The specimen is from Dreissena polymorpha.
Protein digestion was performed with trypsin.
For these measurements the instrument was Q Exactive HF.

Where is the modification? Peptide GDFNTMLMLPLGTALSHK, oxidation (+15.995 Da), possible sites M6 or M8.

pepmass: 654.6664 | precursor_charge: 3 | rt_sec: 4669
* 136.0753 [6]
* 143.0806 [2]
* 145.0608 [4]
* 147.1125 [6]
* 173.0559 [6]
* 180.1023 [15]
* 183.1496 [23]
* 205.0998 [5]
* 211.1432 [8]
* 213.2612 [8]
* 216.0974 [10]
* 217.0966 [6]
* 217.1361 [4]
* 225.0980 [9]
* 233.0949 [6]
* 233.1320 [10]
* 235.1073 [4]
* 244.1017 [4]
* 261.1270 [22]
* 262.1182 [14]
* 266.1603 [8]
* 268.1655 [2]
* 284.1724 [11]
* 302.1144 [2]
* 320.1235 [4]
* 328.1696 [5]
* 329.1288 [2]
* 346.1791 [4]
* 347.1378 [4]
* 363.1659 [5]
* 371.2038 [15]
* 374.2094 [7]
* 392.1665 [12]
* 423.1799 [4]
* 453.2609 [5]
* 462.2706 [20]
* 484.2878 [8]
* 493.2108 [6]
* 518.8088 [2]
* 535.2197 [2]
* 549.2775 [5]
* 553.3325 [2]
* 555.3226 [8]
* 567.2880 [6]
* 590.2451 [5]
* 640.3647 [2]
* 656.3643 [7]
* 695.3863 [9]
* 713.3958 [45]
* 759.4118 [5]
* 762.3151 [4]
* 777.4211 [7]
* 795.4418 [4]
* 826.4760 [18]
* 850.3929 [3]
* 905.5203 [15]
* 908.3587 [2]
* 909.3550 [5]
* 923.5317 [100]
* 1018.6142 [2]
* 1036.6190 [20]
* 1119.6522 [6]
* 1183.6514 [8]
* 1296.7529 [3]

Fits M8, not M6: y11 at 1183.6514 and y12 at 1296.7529. The answer is M8, corresponding to GDFNTMLM[Oxidation]LPLGTALSHK.

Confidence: 95%
Fragment annotation:
145.0608 a2
147.1125 y1
173.0559 b2
183.1496 int LP-CO
205.0998 int TM-CO
211.1432 int LP
216.0974 int NT
225.0980 int SH
233.0949 int TM
233.1320 int LM[Oxidation]-CO
261.1270 int LM[Oxidation]
262.1182 int FN
266.1603 y2-H2O
268.1655 int PLG
284.1724 y2
302.1144 b3-H2O
320.1235 b3
328.1696 int TML-H2O
329.1288 int NTM-H2O
346.1791 int TML
347.1378 int NTM
363.1659 int FNT
371.2038 y3
374.2094 int LM[Oxidation]L
392.1665 int MLM[Oxidation]
453.2609 y9-H2O 2+
462.2706 y9 2+
484.2878 y4
518.8088 y10 2+
535.2197 b5
553.3325 int PLGTAL
555.3226 y5
640.3647 y12-NH3 2+
656.3643 y6
695.3863 y7-H2O
713.3958 y7
762.3151 b7-NH3
826.4760 y8
905.5203 y9-H2O
908.3587 b8-H2O
909.3550 b8-NH3
923.5317 y9
1018.6142 y10-H2O
1036.6190 y10
1119.6522 y11-CH4SO
1183.6514 y11
1296.7529 y12